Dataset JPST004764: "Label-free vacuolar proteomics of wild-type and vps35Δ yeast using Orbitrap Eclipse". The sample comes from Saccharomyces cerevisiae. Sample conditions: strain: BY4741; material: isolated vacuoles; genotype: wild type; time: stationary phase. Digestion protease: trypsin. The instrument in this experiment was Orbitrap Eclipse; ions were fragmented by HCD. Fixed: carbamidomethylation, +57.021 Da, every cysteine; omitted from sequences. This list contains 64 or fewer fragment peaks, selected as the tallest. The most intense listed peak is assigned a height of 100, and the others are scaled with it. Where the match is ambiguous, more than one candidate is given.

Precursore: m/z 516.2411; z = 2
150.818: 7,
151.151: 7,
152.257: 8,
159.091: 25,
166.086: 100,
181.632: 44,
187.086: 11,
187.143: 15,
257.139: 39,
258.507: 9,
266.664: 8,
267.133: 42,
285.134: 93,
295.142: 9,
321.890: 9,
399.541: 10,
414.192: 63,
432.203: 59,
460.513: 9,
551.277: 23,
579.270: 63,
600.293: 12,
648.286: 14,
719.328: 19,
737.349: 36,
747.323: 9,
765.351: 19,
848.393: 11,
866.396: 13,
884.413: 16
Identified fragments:
y_1 166.086
b_2 285.134
b_3-H2O 414.192
b_4 579.270
b_3 432.203
y_2 267.133
a_2 257.139
a_5 737.349
imm W 159.091
a_4 551.277
b_5 765.351
b_6 866.396
b_6-H2O 848.393
internal FF 295.142
Rank 1: HFFFWTF (confidence 98%)
Mods: none | Explained intensity: 74% | Cleavages seen: 5 of 6 | Protein match: Carboxypeptidase Y (PRC1, P00729) | Protein's organism: Saccharomyces cerevisiae | Residues the ladder does not order: H1-F2